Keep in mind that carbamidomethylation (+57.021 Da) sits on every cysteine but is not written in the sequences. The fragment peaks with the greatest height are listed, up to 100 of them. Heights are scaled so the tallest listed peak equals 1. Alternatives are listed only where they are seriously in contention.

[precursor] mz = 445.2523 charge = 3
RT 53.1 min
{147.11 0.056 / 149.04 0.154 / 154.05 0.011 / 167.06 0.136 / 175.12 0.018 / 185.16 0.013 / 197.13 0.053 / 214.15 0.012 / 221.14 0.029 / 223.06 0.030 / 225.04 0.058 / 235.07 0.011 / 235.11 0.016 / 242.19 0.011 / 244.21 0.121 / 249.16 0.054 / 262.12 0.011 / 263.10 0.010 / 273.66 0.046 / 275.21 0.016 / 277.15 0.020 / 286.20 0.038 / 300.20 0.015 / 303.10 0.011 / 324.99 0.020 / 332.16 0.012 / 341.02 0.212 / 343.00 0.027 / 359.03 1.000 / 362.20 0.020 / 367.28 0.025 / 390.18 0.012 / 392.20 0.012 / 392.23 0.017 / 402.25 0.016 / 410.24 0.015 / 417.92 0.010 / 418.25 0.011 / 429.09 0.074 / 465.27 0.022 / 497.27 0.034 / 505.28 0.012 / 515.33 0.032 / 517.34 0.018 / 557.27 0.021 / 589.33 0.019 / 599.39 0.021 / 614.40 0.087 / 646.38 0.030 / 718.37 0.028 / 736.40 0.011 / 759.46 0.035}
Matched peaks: 147.11 y1 +K, 275.21 y2 +K, 517.34 y4 +EL, 646.38 y5 +E, 759.46 y6 +L, 497.27 y8²⁺ +SM[+15.9949], 465.27 y8-CH4SO²⁺, 410.24 b4-H2O, 557.27 b5-H2O, 214.15 a2
Best candidate: QLVSM[+15.9949]LEELKK (strong)
Molecular formula: C58H104N14O19S
Mass error: +2.1 ppm
Bond coverage: 6 of 10
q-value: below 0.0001
Observed mass: 1332.735 Da
Order not fixed by the main ion series: Q1-V3, S4-M5, E8-L9

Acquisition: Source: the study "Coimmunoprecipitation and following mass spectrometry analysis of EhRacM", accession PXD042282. Sampled organism(s): Entamoeba histolytica HM-1:IMSS. Sample details: strain: HM-1:IMSS; material: trophozoites; genotype: HA-EhRacM overexpression; treatment: DSP crosslinking; medium: BIS medium; extract: anti-HA co-immunoprecipitation eluate. The digesting enzyme was trypsin. Tandem mass spectra were obtained on Orbitrap Fusion Lumos.